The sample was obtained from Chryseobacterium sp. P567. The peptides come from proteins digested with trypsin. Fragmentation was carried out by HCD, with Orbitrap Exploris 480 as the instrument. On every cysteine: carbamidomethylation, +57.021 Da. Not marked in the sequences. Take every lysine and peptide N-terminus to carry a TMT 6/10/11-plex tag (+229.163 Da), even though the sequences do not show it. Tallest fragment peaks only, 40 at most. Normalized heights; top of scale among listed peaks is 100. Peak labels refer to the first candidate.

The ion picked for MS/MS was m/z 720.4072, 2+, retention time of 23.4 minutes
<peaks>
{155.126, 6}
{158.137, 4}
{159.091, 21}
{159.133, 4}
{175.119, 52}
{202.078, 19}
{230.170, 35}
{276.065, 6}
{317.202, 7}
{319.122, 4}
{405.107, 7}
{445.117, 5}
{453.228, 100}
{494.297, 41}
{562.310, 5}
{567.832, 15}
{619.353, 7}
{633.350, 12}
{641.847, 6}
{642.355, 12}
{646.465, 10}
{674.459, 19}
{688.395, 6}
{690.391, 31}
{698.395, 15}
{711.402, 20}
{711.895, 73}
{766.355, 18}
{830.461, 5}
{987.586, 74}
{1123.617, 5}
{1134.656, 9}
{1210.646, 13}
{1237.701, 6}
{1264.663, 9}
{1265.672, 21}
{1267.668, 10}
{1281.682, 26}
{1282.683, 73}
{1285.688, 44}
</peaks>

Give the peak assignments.
y3+ 453.228, b5+ 987.586, p-NH3++ 711.895, y1+ 175.119, b5++ 494.297, cleaved tag 230.170, p-H2O++ 711.402, b2+ 674.459, y6+ 766.355, b6++ 567.832, b7++ 633.350, a2+ 646.465, b6+ 1134.656, b1+ 317.202, y7+ 1123.617, y7++ 562.310

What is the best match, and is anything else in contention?
SKPTDFMR
Confidence: 0.95

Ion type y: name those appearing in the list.
y1, y3, y6 and y7.

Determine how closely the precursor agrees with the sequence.
That is an error of -0.7 ppm, since the calculated m/z is 720.4077.

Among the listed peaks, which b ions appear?
b1, b2, b5, b6 and b7.

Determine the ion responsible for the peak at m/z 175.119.
The peak at m/z 175.119 belongs to y1+, i.e. the last residue (R), charge 1+.